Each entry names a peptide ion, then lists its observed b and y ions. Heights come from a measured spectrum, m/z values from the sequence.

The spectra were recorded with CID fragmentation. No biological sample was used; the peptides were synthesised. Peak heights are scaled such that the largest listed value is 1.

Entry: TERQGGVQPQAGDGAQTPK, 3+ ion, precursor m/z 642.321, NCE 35
1069.527 / 0.290 <y11>
972.474 / 0.020 <y10>
856.427 / 0.640 <b8>
847.932 / 0.020 <y17^2>
844.416 / 0.160 <y9>
841.398 / 0.070 <b17^2>
790.874 / 0.060 <b16^2>
773.379 / 0.260 <y8>
728.369 / 0.120 <b7>
726.845 / 0.030 <b15^2>
716.357 / 0.050 <y7>
662.816 / 0.030 <b13^2>
629.300 / 0.030 <b6>
605.302 / 0.060 <b12^2>
601.330 / 0.060 <y6>
599.297 / 0.090 <y12^2>
576.791 / 0.340 <b11^2>
544.309 / 0.020 <y5>
541.273 / 0.150 <b10^2>
535.267 / 1.000 <y11^2>
515.257 / 0.020 <b4>
477.244 / 0.010 <b9^2>
473.272 / 0.020 <y4>
428.717 / 0.190 <b8^2>
387.199 / 0.020 <b3>
364.688 / 0.020 <b7^2>
345.213 / 0.030 <y3>
244.166 / 0.020 <y2>

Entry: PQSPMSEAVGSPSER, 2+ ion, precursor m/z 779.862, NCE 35
1384.605 / 0.077 <b14>
1333.605 / 0.641 <y13>
1246.573 / 0.744 <y12>
1149.521 / 0.077 <y11>
1071.478 / 0.231 <b11>
1018.480 / 0.231 <y10>
984.445 / 0.026 <b10>
931.448 / 0.128 <y9>
927.424 / 0.333 <b9>
828.356 / 0.128 <b8>
802.405 / 0.282 <y8>
757.319 / 0.333 <b7>
731.368 / 0.333 <y7>
667.306 / 0.179 <y13^2>
632.300 / 1.000 <y6>
623.790 / 0.128 <y12^2>
575.278 / 0.154 <y5>
541.244 / 0.103 <b5>
488.246 / 0.487 <y4>
466.228 / 0.051 <y9^2>
391.194 / 0.026 <y3>
313.151 / 0.282 <b3>
304.162 / 0.026 <y2>
226.119 / 0.051 <b2>

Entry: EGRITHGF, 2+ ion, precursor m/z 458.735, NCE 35
787.421 / 0.040 <y7>
751.385 / 0.080 <b7>
694.363 / 0.330 <b6>
574.298 / 0.050 <y5>
557.304 / 0.160 <b5>
394.214 / 0.410 <y7^2>
376.196 / 1.000 <b7^2>
365.703 / 0.030 <y6^2>
360.167 / 0.150 <y3>
347.685 / 0.660 <b6^2>
343.172 / 0.070 <b3>
231.111 / 0.010 <y4^2>
223.108 / 0.260 <y2>
166.086 / 0.130 <y1>

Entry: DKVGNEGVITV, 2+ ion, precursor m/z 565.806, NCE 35
1013.526 / 0.130 <b10>
912.479 / 1.000 <b9>
887.483 / 0.340 <y9>
799.394 / 0.380 <b8>
788.415 / 0.120 <y8>
731.393 / 0.050 <y7>
700.326 / 0.050 <b7>
643.305 / 0.100 <b6>
617.350 / 0.070 <y6>
514.262 / 0.080 <b5>
508.293 / 0.120 <y10^2>
507.267 / 0.610 <b10^2>
488.308 / 0.130 <y5>
456.743 / 0.080 <b9^2>
431.286 / 0.030 <y4>
400.219 / 0.070 <b4>
343.198 / 0.060 <b3>
332.218 / 0.130 <y3>
244.129 / 0.080 <b2>
219.134 / 0.330 <y2>

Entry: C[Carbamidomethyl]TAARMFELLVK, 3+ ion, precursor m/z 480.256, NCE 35
748.460 / 0.040 <y6>
691.301 / 0.020 <b6>
646.828 / 0.040 <b11^2>
639.866 / 0.140 <y11^2>
601.392 / 0.070 <y5>
597.294 / 0.040 <b10^2>
589.342 / 1.000 <y10^2>
560.261 / 0.020 <b5>
553.823 / 0.210 <y9^2>
540.752 / 0.060 <b9^2>
518.305 / 0.060 <y8^2>
472.349 / 0.060 <y4>
419.689 / 0.020 <b7^2>
374.734 / 0.020 <y6^2>
359.265 / 0.030 <y3>
346.154 / 0.010 <b6^2>
333.123 / 0.030 <b3>
280.634 / 0.020 <b5^2>
262.086 / 0.050 <b2>
246.181 / 0.050 <y2>
236.678 / 0.010 <y4^2>
147.113 / 0.030 <y1>

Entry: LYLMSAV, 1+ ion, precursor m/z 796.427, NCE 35
683.343 / 0.020 <y6>
679.348 / 1.000 <b6>
608.311 / 0.140 <b5>
521.279 / 0.110 <b4>
520.280 / 0.100 <y5>
407.196 / 0.070 <y4>
390.239 / 0.140 <b3>
277.155 / 0.070 <b2>

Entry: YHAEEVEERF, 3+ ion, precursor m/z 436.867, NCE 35
729.320 / 0.180 <b6>
679.341 / 0.030 <y5>
630.252 / 0.380 <b5>
580.273 / 1.000 <y4>
573.265 / 0.030 <y9^2>
572.257 / 0.190 <b9^2>
501.209 / 0.040 <b4>
494.206 / 0.050 <b8^2>
469.217 / 0.010 <y7^2>
451.230 / 0.440 <y3>
429.685 / 0.260 <b7^2>
404.695 / 0.040 <y6^2>
372.167 / 0.020 <b3>
365.164 / 0.730 <b6^2>
340.174 / 0.170 <y5^2>
322.187 / 0.050 <y2>
315.630 / 0.080 <b5^2>
301.130 / 0.020 <b2>
290.640 / 0.160 <y4^2>
251.108 / 0.020 <b4^2>
226.119 / 0.020 <y3^2>
166.086 / 0.110 <y1>

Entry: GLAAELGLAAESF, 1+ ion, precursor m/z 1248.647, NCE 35
1191.626 / 0.020 <y12>
1083.568 / 1.000 <b12>
1078.542 / 0.040 <y11>
1007.504 / 0.050 <y10>
996.536 / 0.990 <b11>
936.467 / 0.080 <y9>
867.493 / 0.570 <b10>
807.425 / 0.140 <y8>
796.456 / 0.520 <b9>
725.419 / 0.260 <b8>
694.341 / 0.140 <y7>
637.319 / 0.020 <y6>
612.335 / 0.070 <b7>
555.314 / 0.080 <b6>
453.198 / 0.020 <y4>
442.230 / 0.020 <b5>
382.161 / 0.010 <y3>

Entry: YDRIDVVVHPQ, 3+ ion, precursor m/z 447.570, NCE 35
960.515 / 0.020 <b8>
861.446 / 0.020 <b7>
793.420 / 0.030 <y7>
762.378 / 0.410 <b6>
678.393 / 0.140 <y6>
663.310 / 0.210 <b5>
597.817 / 0.120 <b10^2>
589.320 / 0.350 <y10^2>
579.325 / 1.000 <y5>
549.291 / 0.320 <b9^2>
548.283 / 0.060 <b4>
531.806 / 0.210 <y9^2>
480.761 / 0.280 <b8^2>
480.257 / 0.960 <y4>
435.199 / 0.070 <b3>
431.227 / 0.320 <b7^2>
397.214 / 0.050 <y7^2>
381.188 / 0.320 <y3>
339.700 / 0.100 <y6^2>
332.158 / 0.200 <b5^2>
290.166 / 0.240 <y5^2>
279.098 / 0.050 <b2>
244.129 / 0.270 <y2>
240.632 / 0.020 <y4^2>
218.103 / 0.010 <b3^2>
147.076 / 0.070 <y1>